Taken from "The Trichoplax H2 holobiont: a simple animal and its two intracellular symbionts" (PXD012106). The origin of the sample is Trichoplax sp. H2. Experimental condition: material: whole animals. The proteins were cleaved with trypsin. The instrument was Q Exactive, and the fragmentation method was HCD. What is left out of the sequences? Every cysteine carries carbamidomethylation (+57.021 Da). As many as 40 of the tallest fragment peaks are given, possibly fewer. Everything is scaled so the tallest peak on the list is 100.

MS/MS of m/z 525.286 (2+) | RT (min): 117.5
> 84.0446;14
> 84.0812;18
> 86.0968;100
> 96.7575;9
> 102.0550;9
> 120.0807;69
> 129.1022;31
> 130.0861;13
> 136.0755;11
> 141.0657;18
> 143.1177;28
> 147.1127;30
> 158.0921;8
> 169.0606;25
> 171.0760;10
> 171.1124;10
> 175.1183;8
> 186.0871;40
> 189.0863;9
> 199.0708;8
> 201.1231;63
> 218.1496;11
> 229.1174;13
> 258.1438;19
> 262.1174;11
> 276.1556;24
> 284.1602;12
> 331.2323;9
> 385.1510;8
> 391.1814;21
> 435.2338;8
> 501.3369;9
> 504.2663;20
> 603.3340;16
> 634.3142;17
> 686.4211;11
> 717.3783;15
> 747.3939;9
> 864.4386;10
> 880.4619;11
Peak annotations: 147.1127 y1+, 218.1496 y2+, 331.2323 y3+, 501.3369 y5+, 686.4211 y7+, 129.1022 y1-H2O+, 130.0861 y1-NH3+, 201.1231 y2-NH3+, 199.0708 b2-H2O+, 102.0550 a1+, 189.0863 a2+, 143.1177 int(AV-CO), 171.1124 int(AV), 84.0446 imm E-H2O, 84.0812 imm K-NH3, 86.0968 imm L/I, 120.0807 imm F
Ranked matches:
#1 ESFGQAVIAK | secure
PTMs: none | Elemental formula: C47H76N12O15 | Backbone bonds with an ion: 5 of 9 | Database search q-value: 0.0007 | From protein: GSKIP domain-containing protein (TRIADDRAFT_54773, B3RSY6) | Protein positions: 96-105 | Order taken from the database: E1-F3, G4-Q5, A6-V7
Another precursor seems to contribute: ANFNVIDEK (2+, m/z 525.27): 186.0871 b2+, 276.1556 y2+, 391.1814 y3+, 504.2663 y4+, 603.3340 y5+, 717.3783 y6+, 864.4386 y7+